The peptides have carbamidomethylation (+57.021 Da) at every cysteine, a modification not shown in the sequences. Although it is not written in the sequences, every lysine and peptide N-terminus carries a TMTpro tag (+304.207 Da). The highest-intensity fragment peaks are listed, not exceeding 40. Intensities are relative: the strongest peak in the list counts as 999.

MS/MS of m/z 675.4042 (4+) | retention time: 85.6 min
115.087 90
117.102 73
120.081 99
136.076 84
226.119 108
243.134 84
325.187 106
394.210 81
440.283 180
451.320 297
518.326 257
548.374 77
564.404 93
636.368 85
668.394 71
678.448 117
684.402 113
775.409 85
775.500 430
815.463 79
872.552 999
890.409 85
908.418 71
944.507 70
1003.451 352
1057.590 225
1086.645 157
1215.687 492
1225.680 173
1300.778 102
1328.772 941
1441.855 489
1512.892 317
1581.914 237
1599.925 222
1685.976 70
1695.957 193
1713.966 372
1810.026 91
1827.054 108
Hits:
#1 SKFDELIASNLPPNLK [99%]
Chemical formula: C105[13C]21H207N23[15N]6O34
Mass error: -0.4 ppm
Bond coverage: 12 of 15
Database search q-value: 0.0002
Neutral mass: 2697.588 Da
Order not fixed by the main ion series: S1-D4
Assigned peaks: [(120.081, "Imm-F"), (243.134, "int. EL"), (325.187, "int. NLP"), (451.320, "y1"), (564.404, "y2"), (678.448, "y3"), (775.500, "y4"), (872.552, "y5"), (1086.645, "b4"), (1215.687, "b5"), (1300.778, "a6"), (1328.772, "b6"), (1441.855, "b7"), (1512.892, "b8"), (1581.914, "b9-H2O"), (1599.925, "b9"), (1685.976, "a10"), (1695.957, "b10-H2O"), (1713.966, "b10"), (1810.026, "b11-NH3"), (1827.054, "b11")]

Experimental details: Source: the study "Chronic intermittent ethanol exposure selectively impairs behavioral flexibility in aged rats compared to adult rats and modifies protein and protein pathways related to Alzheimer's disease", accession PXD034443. Source organism: Rattus norvegicus. The sample: material: hippocampus; time: young adult (8 weeks old at start); tmt mix: ethanol gavage and water gavage rats; fraction: 16. The protease here was trypsin. Spectrometer: Q Exactive HF.